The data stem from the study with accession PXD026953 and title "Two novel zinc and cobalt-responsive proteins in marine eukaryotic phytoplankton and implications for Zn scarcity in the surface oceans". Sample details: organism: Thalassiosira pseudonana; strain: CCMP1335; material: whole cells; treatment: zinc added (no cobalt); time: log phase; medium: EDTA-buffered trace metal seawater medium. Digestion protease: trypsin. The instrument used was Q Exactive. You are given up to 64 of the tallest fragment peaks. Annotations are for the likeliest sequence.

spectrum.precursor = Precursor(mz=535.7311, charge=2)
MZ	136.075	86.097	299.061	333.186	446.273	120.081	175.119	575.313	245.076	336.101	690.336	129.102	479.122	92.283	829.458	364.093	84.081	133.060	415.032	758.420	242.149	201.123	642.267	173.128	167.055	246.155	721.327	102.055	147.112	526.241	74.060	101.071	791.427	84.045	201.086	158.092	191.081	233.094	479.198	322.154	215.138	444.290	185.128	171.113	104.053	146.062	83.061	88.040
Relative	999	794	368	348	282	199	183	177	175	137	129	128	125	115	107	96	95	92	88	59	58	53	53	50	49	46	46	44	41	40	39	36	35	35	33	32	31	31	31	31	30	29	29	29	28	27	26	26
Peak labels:
136.075 imm. Y
86.097 imm. L/I
333.186 y3
446.273 y4
175.119 y1
575.313 y5
245.076 int. DE
690.336 y6
201.123 int. LS
173.128 int. LS-CO
246.155 y2
102.055 imm. E
84.045 imm. E-H2O
158.092 y1-NH3
88.040 imm. D
Assignment: C(cam)GYDELSAR (confidence 0.99)
PTMs: carbamidomethylation on C1
Molecular formula: C43H67N13O17S
Precursor mass error: -2.1 ppm
Intensity explained: 59%
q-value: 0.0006
Order not shown by the fragments: C1-Y3